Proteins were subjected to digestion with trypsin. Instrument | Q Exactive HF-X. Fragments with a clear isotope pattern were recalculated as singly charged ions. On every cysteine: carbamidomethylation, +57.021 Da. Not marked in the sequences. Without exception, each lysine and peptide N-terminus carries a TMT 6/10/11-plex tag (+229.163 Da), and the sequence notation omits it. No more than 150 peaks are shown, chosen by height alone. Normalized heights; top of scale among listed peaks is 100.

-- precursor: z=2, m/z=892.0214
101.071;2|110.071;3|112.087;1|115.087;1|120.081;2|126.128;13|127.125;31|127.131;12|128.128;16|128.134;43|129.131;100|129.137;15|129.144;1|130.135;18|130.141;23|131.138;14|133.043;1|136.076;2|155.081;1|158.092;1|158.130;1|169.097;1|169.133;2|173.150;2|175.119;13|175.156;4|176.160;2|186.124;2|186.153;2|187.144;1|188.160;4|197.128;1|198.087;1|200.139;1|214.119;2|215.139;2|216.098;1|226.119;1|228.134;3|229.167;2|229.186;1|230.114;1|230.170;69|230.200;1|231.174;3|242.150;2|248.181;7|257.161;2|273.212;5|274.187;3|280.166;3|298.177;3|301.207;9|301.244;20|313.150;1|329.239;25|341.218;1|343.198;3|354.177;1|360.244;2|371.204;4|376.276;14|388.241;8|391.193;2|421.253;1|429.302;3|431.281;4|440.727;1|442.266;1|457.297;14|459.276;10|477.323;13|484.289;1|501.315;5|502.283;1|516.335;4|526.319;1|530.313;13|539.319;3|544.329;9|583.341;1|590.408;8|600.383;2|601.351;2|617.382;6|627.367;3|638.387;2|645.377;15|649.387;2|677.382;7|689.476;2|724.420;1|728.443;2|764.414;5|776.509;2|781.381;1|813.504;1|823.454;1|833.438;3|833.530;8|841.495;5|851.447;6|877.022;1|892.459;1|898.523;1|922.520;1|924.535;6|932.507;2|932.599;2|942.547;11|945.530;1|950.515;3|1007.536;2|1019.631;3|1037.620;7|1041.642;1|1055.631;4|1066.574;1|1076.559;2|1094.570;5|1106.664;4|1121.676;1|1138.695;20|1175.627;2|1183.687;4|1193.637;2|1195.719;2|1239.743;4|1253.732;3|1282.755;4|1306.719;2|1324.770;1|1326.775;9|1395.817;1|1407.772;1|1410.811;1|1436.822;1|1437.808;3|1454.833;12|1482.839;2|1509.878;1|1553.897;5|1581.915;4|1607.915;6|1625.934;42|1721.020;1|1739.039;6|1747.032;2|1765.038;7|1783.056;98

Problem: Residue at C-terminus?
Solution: Lysine (K).

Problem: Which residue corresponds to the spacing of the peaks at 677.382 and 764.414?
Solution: gap=87.032; residue=serine (S); residue mass=87.032

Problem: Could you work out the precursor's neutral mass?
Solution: Neutral mass: 1782.028 Da; formula: (m/z − 1.00728) × 2.

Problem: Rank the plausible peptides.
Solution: ASAAFSSVGSVITK, high, 99%

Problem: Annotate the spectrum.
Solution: 120.081 F immonium | 126.128 reporter ion | 127.125 reporter ion | 127.131 reporter ion | 128.128 reporter ion | 128.134 reporter ion | 129.131 reporter ion | 129.137 reporter ion | 129.144 reporter ion | 130.135 reporter ion | 130.141 reporter ion | 131.138 reporter ion | 230.114 int(SAA) | 230.170 intact tag | 231.174 intact tag iso1 | 273.212 a1 | 301.207 b1 | 343.198 int(VGSV) | 360.244 a2 | 376.276 y1 | 388.241 b2 | 431.281 a3 | 459.276 b3 | 477.323 y2 | 501.315 y8-H2O²⁺ | 530.313 b4 | 590.408 y3 | 627.367 y10²⁺ | 649.387 a5 | 677.382 b5 | 689.476 y4 | 764.414 b6 | 776.509 y5 | 823.454 a7 | 833.438 b7-H2O | 833.530 y6 | 851.447 b7 | 922.520 a8 | 932.507 b8-H2O | 932.599 y7 | 950.515 b8 | 1007.536 b9 | 1019.631 y8 | 1066.574 a10 | 1076.559 b10-H2O | 1094.570 b10 | 1106.664 y9 | 1175.627 b11-H2O | 1193.637 b11 | 1253.732 y10 | 1306.719 b12 | 1324.770 y11 | 1395.817 y12 | 1407.772 b13 | 1482.839 y13

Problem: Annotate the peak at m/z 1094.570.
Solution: At m/z 1094.570 the ion is b10, which denotes the first 10 residues (ASAAFSSVGS), charge 1+.

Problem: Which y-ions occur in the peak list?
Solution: y1, y2, y3, y4, y5, y6, y7, y8, y9, y10, y11, y12 and y13.

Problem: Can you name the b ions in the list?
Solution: b1, b2, b3, b4, b5, b6, b7, b8, b9, b10, b11, b12 and b13.

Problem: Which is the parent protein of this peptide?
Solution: Tumor protein D52 (TPD52, P55327), residues 150 to 163.